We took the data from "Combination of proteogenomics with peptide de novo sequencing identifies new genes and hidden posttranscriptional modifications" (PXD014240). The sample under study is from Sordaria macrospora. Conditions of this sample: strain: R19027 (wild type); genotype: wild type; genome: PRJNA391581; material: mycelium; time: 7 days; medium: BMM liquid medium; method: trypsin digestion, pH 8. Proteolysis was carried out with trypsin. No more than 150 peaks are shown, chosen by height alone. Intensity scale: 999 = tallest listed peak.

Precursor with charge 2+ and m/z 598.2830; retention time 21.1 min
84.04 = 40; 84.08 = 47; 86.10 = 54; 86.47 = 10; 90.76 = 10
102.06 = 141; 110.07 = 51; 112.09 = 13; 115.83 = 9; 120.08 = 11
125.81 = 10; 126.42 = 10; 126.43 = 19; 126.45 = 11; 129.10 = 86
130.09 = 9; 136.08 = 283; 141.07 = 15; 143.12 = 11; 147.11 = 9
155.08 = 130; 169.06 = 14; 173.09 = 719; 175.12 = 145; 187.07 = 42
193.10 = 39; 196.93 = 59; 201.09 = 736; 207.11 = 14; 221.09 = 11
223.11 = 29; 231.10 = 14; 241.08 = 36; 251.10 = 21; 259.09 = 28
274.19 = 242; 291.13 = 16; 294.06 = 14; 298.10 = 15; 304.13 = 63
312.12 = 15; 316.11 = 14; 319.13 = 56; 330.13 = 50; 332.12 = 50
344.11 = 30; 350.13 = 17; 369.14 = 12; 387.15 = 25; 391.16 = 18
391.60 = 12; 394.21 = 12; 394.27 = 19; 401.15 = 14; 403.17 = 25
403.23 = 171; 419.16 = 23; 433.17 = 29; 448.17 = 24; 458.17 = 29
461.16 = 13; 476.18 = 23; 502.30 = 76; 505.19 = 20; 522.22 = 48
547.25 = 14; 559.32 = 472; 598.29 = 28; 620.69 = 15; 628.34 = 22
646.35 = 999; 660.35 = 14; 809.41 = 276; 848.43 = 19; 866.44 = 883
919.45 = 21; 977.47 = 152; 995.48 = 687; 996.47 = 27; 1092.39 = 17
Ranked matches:
  AEEGYSGVEVR [firm]
Chemical formula: C50H78N14O20 | Calculated monoisotopic mass: 1194.5517 Da | Share of listed intensity explained: 84% | Cleavages seen: 9 of 10 | From protein: 40S ribosomal protein S3 (SMACR_01921, A0A8S8ZF38) | Residues: 33-43 | Species: Sordaria macrospora | Neutral mass: 1194.551 Da | Cleavage: one end was not made by the enzyme
Interpreted peaks: 84.04 Imm-E-H2O, 102.06 Imm-E, 112.09 Imm-R-NH3, 136.08 Imm-Y, 169.06 EG-H2O internal, 173.09 a(2), 175.12 y(1), 187.07 EG internal, 193.10 GY-CO internal, 201.09 b(2), 221.09 GY internal, 223.11 YS-CO internal, 231.10 EE-CO internal, 241.08 EE-H2O internal, 251.10 YS internal, 259.09 EE internal, 274.19 y(2), 298.10 EEG-H2O internal, 312.12 b(3)-H2O, 316.11 EEG internal, 330.13 b(3), 332.12 EGY-H2O internal, 350.13 EGY internal, 369.14 b(4)-H2O, 387.15 b(4), 403.23 y(3), 502.30 y(4), 559.32 y(5), 628.34 y(6)-H2O, 646.35 y(6), 809.41 y(7), 848.43 y(8)-H2O, 866.44 y(8), 977.47 y(9)-H2O, 995.48 y(9)